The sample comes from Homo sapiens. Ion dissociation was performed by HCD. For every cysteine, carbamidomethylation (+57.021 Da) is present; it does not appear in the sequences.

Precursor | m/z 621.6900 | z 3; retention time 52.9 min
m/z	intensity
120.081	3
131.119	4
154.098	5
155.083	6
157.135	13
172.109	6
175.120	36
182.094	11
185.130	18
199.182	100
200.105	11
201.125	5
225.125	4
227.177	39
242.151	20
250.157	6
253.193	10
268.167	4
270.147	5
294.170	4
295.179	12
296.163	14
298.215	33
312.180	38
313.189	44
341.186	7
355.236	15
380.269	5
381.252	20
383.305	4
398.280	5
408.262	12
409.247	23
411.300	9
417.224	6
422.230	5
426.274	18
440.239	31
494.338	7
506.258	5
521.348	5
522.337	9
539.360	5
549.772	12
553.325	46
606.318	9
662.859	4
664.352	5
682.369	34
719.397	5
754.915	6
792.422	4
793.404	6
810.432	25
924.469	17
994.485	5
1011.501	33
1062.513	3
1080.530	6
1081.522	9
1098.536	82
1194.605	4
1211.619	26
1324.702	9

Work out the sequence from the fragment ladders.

Precursor at m/z 621.6900 and 3+, hence neutral mass 1862.048 Da.

Take water plus a proton (19.018) as the start and read the y series from the C-terminus:
y1 175.120: +156.102 = R
y2 312.180: +137.060 = H
y3 440.239: +128.059 = Q
y4 553.325: +113.086 = L/I
y5 682.369: +129.044 = E
y6 810.432: +128.063 = Q
y7 924.469: +114.037 = N
y8 1011.501: +87.032 = S
y9 1098.536: +87.035 = S
y10 1211.619: +113.083 = L/I
y11 1324.702: +113.083 = L/I
Beyond the last y ion, up to the whole peptide (MH+): 538.35 = an open gap

b series, read from the N-terminus, starting from a proton (1.007):
b2 227.177: +226.170 = a gap consistent with L/I + L/I
b3 355.236: +128.059 = Q
b4 426.274: +71.038 = A
b5 539.360: +113.086 = L/I

From these steps alone: {226.170}QALLLSSNQELQHR. Leu and Ile weigh the same, so both are written L.

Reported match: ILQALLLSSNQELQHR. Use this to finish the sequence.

IL weighs 226.168, for the gap of 226.170.
The peptide's calculated mass is 1862.037 Da.

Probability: 0.99
Fragment ions:
199.182	a2
1098.536	y9
553.325	y4
313.189	internal LQA
227.177	b2
312.180	y2
175.120	y1
682.369	y5
1011.501	y8
298.215	internal ALL
440.239	y3
1211.619	y10
810.432	y6
409.247	b4-17
242.151	internal LQ
426.274	b4
185.130	internal AL
924.469	y7
355.236	b3
157.135	internal AL-28
549.772	y9^2
408.262	b4-18
200.105	internal QA
606.318	y10^2
1081.522	y9-17
1324.702	y11
411.300	internal ALLL
522.337	b5-17
793.404	y6-17
1080.530	y9-18
172.109	internal QA-28
754.915	y13^2
521.348	b5-18
664.352	y5-18
539.360	b5
506.258	y8^2
398.280	a4
422.230	y3-18
201.125	internal LS
994.485	y8-17
719.397	y12^2
662.859	y11^2
294.170	y2-18
1194.605	y10-17
792.422	y6-18